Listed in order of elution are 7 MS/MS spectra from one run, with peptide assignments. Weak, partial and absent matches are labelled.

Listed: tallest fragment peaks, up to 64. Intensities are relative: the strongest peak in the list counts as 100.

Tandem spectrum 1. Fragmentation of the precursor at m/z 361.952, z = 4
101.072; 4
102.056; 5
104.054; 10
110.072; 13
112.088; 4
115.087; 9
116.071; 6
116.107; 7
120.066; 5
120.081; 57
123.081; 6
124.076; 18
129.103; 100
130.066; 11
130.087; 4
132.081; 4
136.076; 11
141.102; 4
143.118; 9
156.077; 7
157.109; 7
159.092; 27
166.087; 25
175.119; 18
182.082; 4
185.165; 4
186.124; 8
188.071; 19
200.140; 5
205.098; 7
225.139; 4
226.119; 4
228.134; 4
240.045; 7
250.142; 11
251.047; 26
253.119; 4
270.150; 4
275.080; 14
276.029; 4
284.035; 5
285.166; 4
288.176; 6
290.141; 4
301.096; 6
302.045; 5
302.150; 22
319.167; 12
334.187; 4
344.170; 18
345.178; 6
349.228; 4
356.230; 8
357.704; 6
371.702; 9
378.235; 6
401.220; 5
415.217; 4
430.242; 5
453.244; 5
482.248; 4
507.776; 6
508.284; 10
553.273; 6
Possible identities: {"RRGEVSGSGKKPW as its M+1 isotope": "98%"}
Measured neutral mass: 1443.779 Da (M+1 peak)
Identified fragments: 159.092 [imm. W], 302.150 [y2], 250.142 [b4++], 371.702 [b7++], 205.098 [y1], 157.109 [b2++], 507.776 [b10++], 430.242 [y3], 102.056 [imm. E], 112.088 [imm. R-NH3], 482.248 [b4-NH3], 334.187 [b6-H2O++], 415.217 [b8++]

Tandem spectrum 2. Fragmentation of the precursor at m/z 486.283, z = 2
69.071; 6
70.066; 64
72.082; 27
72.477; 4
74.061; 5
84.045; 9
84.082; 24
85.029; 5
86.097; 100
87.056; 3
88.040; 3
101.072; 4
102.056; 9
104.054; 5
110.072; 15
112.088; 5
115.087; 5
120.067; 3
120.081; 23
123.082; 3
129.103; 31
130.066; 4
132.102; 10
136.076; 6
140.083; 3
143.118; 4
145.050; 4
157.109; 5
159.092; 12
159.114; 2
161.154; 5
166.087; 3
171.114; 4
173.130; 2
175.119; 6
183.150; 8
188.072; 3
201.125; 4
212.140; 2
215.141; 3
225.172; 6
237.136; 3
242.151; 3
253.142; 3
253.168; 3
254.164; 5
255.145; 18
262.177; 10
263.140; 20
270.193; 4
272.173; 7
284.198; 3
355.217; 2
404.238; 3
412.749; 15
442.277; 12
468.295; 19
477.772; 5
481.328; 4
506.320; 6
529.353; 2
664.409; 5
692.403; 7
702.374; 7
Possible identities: {"RLPRWPF": "70%"}
Measured neutral mass: 970.551 Da
Identified fragments: 86.097 [imm. L/I], 70.066 [imm. P], 120.081 [imm. F], 263.140 [y2], 159.092 [imm. W], 262.177 [b4++], 692.403 [b5-NH3], 702.374 [y5], 506.320 [b4-NH3], 477.772 [precursor-NH3++], 112.088 [imm. R-NH3], 254.164 [internal PR], 270.193 [b2], 253.168 [b2-NH3], 166.087 [y1], 355.217 [b5++]

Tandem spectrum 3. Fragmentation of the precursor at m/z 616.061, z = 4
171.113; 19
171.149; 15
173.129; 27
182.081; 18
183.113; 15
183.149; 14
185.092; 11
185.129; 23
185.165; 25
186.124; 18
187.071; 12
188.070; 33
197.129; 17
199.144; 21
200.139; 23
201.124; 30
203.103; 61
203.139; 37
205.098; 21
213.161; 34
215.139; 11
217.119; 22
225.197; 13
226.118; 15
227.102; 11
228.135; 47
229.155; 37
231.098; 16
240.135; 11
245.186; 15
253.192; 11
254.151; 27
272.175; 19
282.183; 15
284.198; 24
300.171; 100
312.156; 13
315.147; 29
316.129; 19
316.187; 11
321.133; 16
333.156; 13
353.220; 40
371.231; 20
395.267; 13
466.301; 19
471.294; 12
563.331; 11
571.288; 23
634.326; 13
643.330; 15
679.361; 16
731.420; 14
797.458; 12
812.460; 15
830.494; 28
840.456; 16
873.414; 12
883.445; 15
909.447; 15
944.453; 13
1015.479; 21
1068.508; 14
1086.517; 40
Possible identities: {"ETARQESAAAAKAVDDANKQMAAL as its M+1 isotope": "90%"}
Measured neutral mass: 2460.215 Da (M+1 peak)
Identified fragments: 203.103 [a2], 1086.517 [b11], 203.139 [y2], 185.129 [y2-H2O], 1015.479 [b10], 231.098 [b2], 643.330 [b13++], 1068.508 [b11-H2O], 944.453 [b9], 634.326 [b13-H2O++], 873.414 [b8]

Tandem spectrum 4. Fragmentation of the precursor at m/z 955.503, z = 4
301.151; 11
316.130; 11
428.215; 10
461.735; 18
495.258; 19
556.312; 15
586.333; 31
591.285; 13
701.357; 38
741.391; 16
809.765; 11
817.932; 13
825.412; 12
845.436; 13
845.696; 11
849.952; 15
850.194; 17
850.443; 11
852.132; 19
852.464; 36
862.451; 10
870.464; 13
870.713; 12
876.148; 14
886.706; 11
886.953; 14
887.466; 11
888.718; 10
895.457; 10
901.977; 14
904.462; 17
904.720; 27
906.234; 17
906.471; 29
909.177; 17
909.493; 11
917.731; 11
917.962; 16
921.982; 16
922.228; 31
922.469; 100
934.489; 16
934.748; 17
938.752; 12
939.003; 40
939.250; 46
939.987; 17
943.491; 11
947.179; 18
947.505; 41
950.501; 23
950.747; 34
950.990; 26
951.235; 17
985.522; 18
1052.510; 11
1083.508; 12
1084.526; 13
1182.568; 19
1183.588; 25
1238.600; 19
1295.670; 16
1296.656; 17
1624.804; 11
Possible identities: {"RVKSDDLERKLETARQESAAAAKAVDDANKQM[+15.9949]AAL as its M+3 isotope": "60%"}
Measured neutral mass: 3817.983 Da (M+3 peak)
Identified fragments: 939.250 [precursor-CH4SO++++ 13C2], 947.505 [b26+++ 13C], 939.003 [precursor-CH4SO++++ 13C], 701.357 [b6], 852.464 [b23+++ 13C], 950.747 [precursor-NH3++++ 13C], 586.333 [b5], 906.471 [y26+++], 950.990 [precursor-NH3++++ 13C2], 950.501 [precursor-NH3++++], 1238.600 [y24++], 852.132 [b23+++], 947.179 [b26+++], 985.522 [b27+++], 951.235 [precursor-NH3++++ 13C3], 938.752 [precursor-CH4SO++++], 943.491 [b8], 862.451 [y8]

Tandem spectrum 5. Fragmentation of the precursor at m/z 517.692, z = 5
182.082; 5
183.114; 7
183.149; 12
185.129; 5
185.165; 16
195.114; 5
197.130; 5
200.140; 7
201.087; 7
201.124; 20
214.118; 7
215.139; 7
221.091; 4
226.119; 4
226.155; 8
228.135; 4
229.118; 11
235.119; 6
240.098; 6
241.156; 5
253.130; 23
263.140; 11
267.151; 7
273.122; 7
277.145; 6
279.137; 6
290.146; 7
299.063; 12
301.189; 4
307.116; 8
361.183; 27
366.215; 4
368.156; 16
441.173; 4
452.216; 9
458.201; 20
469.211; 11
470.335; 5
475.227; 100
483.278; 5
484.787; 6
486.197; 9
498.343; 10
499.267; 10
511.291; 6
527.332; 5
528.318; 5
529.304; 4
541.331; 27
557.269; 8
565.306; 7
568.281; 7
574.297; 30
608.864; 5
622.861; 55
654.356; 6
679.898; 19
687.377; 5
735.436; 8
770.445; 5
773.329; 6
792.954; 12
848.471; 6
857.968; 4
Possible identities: {"SNRRIEIVLYPKDLAEIVNADR": "90%"}
Measured neutral mass: 2583.424 Da
Peptide ends: one end was not made by the enzyme
Identified fragments: 475.227 [y4], 622.861 [b10++], 574.297 [y5], 541.331 [b9++], 361.183 [y3], 458.201 [y4-NH3], 201.124 [internal DL-CO], 792.954 [b13++], 229.118 [internal DL], 735.436 [b12++], 557.269 [y5-NH3], 226.155 [internal PK], 201.087 [internal AE], 290.146 [y2], 273.122 [y2-NH3], 214.118 [internal VN], 484.787 [b8++], 279.137 [y5-NH3++], 185.129 [internal LA], 687.377 [y6]

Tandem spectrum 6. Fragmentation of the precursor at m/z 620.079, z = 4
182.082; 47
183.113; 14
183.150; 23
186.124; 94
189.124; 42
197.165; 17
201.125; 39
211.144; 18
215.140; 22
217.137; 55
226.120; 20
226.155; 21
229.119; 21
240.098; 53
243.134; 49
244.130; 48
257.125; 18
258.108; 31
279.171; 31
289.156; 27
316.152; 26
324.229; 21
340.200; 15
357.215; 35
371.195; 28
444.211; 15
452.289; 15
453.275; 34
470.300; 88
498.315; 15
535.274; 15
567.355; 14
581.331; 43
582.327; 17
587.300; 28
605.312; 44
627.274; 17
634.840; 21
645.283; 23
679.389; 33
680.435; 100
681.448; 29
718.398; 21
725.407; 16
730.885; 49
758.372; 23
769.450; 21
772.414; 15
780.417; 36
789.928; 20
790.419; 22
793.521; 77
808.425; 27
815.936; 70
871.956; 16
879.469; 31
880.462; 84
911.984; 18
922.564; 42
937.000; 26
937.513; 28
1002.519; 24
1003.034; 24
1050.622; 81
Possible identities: {"[+27.9949]-IFGKMIEAVARQPEAEGRVGKY": "80%"}
Measured neutral mass: 2476.287 Da
Identified fragments: 880.462 [y16++], 815.936 [y15++], 240.098 [internal AEG-H2O], 730.885 [y13++], 182.082 [y1], 605.312 [b5], 780.417 [y14++], 679.389 [y6], 258.108 [internal AEG], 879.469 [y8], 371.195 [internal EAVA], 587.300 [y16+++], 808.425 [y7], 289.156 [b2], 937.000 [y17++], 1002.519 [y18++], 790.419 [y7-H2O], 718.398 [b6], 871.956 [y16-NH3++], 340.200 [y6++]

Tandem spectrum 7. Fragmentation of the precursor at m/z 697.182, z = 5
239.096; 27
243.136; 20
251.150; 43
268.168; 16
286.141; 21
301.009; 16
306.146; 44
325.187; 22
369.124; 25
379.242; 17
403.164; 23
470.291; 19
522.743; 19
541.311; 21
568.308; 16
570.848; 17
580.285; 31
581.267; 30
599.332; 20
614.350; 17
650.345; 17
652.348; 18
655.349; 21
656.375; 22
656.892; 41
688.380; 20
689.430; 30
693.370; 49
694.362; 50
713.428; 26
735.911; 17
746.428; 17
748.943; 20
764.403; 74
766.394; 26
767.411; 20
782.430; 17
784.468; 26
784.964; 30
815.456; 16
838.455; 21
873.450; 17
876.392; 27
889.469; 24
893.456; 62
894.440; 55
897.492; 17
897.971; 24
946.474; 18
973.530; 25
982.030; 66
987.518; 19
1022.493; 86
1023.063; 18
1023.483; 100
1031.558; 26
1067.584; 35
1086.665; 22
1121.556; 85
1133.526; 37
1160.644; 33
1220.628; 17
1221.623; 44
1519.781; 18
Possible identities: {"KIEDKGAQADQFPRPLPAVAKVVEEALARNGY as its M+1 isotope": "90%"}
Measured neutral mass: 3480.874 Da (M+1 peak)
Identified fragments: 1022.493 [y9], 1121.556 [y10], 764.403 [y7], 982.030 [b18++], 893.456 [y8], 693.370 [y6], 1221.623 [y11 13C], 580.285 [y5], 1031.558 [b19++], 897.971 [b16++], 889.469 [b16-NH3++], 1220.628 [y11], 614.350 [b5], 268.168 [internal PAV]

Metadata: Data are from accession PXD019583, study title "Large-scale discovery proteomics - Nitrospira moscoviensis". Source organism: Nitrospira moscoviensis. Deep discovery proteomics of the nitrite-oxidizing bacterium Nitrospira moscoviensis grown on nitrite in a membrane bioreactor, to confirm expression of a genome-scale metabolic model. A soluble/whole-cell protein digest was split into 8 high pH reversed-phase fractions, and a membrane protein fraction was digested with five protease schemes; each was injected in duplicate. Recorded for this sample: strain: M-1; genome: NZ_CP011801.1; material: cells; medium: NOB mineral salts medium with nitrite; setting: membrane bioreactor, steady state; extract: membrane protein fraction (DDM solubilised). Protein digestion was performed with chymotrypsin. Acquisition instrument: Q Exactive.